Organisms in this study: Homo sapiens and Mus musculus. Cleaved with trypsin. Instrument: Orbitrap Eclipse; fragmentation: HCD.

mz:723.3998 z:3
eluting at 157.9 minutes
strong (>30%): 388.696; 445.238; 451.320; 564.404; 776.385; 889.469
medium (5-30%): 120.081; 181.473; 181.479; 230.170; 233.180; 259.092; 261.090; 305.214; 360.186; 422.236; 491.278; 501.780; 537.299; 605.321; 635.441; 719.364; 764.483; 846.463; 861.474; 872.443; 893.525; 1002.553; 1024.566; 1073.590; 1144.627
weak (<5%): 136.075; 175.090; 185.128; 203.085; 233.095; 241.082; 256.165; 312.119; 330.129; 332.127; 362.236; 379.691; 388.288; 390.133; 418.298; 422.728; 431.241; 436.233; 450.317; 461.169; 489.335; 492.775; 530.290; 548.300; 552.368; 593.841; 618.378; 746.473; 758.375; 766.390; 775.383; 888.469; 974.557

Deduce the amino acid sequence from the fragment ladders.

Precursor: m/z 723.3998; charge: 3+; neutral mass: 2167.178 Da.

y ions in order from the C-terminus, measured from water plus a proton (19.018):
y1 451.320: +432.302 = K(+304.21)
y2 564.404: +113.084 = L/I
y3 635.441: +71.037 = A
y4 764.483: +129.042 = E
y5 893.525: +129.042 = E
y6 1024.566: +131.041 = M
From the end of the y ladder to the whole peptide (MH+): 1143.62 = a gap (residues unknown)

b ladder as read from the N-terminus, with a proton (1.007) as the base:
b1 362.236: +361.229 = G with the terminal +304.21
b2 491.278: +129.042 = E
b3 548.300: +57.022 = G
b4 605.321: +57.021 = G
b5 719.364: +114.043 = N
b6 776.385: +57.021 = G
b7 889.469: +113.084 = L/I
b8 1002.553: +113.084 = L/I
b9 1073.590: +71.037 = A
b10 1144.627: +71.037 = A

The peptide in the match is [TMTpro]-GEGGNGLLAAMEEAIK[TMTpro], at 2167.180 Da by calculation. These steps cannot tell L from I.

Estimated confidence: very high
Assigned peaks: 451.320 y1 | 564.404 y2 | 635.441 y3 | 764.483 y4 | 893.525 y5 | 1024.566 y6 | 362.236 b1 | 491.278 b2 | 548.300 b3 | 605.321 b4 | 719.364 b5 | 776.385 b6 | 889.469 b7 | 1002.553 b8 | 1073.590 b9 | 1144.627 b10 | 746.473 y4-18 | 530.290 b3-18 | 758.375 b6-18 | 872.443 b7-17 | 861.474 a7 | 974.557 a8 | 175.090 AM-28 internal | 185.128 LA internal | 203.085 AM internal | 233.095 ME-28 internal | 241.082 EE-18 internal | 256.165 LAA internal | 259.092 EE internal | 261.090 ME internal | 312.119 EEA-18 internal | 330.129 EEA internal | 332.127 AME internal | 390.133 MEE internal | 461.169 AMEE internal | 305.214 intact tag